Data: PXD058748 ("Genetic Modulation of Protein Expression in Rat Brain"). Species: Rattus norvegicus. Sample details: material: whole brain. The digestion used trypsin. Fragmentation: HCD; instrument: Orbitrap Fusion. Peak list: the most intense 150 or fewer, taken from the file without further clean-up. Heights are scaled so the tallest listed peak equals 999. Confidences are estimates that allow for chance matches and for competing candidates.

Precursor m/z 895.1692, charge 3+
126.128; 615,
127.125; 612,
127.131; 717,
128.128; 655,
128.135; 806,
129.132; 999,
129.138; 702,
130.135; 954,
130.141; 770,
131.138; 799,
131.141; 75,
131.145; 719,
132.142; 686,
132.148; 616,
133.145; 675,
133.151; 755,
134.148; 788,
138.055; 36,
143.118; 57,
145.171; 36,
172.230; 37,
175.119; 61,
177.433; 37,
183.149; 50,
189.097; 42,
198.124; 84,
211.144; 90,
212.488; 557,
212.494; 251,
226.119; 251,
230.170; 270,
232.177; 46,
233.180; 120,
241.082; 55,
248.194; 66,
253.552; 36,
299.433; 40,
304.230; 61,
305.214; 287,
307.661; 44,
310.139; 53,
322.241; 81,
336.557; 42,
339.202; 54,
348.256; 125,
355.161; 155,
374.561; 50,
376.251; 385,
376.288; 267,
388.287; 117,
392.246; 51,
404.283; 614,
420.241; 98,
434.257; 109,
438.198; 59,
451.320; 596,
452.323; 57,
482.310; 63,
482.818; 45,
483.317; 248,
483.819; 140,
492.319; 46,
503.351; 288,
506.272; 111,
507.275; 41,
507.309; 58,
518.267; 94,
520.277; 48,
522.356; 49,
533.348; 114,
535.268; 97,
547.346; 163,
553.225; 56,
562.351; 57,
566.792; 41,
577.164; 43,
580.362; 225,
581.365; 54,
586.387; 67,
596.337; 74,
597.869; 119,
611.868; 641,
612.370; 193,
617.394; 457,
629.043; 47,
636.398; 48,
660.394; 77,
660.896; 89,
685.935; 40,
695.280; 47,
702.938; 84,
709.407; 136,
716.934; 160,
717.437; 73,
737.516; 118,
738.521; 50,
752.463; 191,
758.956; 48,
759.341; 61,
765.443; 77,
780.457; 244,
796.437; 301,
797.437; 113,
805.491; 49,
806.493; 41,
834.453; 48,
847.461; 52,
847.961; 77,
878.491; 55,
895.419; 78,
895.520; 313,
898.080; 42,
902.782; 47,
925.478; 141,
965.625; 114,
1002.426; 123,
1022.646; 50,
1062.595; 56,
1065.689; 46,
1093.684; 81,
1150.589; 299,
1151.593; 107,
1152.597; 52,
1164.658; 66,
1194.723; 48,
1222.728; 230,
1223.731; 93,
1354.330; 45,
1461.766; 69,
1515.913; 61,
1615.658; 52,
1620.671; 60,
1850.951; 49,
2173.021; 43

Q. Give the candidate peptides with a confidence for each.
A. [+304.2071]-K[+304.2071]IDGAEPLTPQESEEK[+304.2071] (confident)

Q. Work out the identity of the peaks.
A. 129.132: reporter, 130.135: reporter, 128.135: reporter, 131.138: reporter, 134.148: reporter, 130.141: reporter, 133.151: reporter, 131.145: reporter, 127.131: reporter, 129.138: reporter, 132.142: reporter, 133.145: reporter, 128.128: reporter, 611.868: b6++, 132.148: reporter, 126.128: reporter, 127.125: reporter, 451.320: y1, 796.437: y4, 1150.589: y7, 305.214: cleaved tag, 483.317: b3++, 1222.728: b6, 580.362: y2, 612.370: b6++ 13C, 547.346: b5++, 716.934: b8++, 355.161: int(PQE), 925.478: y5, 483.819: b3++ 13C, 709.407: y3, 737.516: b1, 965.625: b3, 797.437: y4 13C, 1151.593: y7 13C, 518.267: y6-H2O++, 1223.731: b6 13C, 660.896: b7++ 13C, 1093.684: b5, 660.394: b7++, 131.141: reporter, 717.437: b8++ 13C, 1461.766: y10, 1515.913: b9-H2O, 452.323: y1 13C, 562.351: y2-H2O, 581.365: y2 13C, 1152.597: y7 13C2, 1022.646: b4, 738.521: b1 13C, 1065.689: a5, 566.792: y7-H2O++

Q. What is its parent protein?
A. SWI/SNF related, matrix associated, actin dependent regulator of chromatin, subfamily a, member 1 (Smarca1, A0A8I5YCJ3), residues 826 to 841.